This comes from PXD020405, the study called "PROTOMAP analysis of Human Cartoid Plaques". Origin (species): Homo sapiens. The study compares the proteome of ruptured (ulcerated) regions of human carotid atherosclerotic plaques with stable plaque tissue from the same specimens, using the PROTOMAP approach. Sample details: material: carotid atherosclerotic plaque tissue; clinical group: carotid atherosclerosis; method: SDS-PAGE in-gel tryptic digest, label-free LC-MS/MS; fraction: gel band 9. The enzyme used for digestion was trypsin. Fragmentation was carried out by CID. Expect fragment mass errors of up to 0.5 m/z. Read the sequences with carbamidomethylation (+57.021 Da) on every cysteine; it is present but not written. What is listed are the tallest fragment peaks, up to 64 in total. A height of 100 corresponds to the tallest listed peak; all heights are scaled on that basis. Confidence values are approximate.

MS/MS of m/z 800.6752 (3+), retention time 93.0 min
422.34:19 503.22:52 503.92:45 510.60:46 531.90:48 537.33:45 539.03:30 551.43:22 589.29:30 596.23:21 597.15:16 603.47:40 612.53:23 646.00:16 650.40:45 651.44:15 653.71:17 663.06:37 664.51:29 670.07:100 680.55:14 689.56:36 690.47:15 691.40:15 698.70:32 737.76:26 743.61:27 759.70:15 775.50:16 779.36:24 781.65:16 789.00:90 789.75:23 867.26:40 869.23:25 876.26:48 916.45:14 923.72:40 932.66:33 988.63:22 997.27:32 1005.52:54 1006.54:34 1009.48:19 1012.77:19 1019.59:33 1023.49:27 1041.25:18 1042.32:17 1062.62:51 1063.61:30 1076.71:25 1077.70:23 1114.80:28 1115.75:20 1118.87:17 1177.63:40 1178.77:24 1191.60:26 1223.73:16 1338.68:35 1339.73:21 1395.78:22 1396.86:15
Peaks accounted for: -
Proposed peptide: unassigned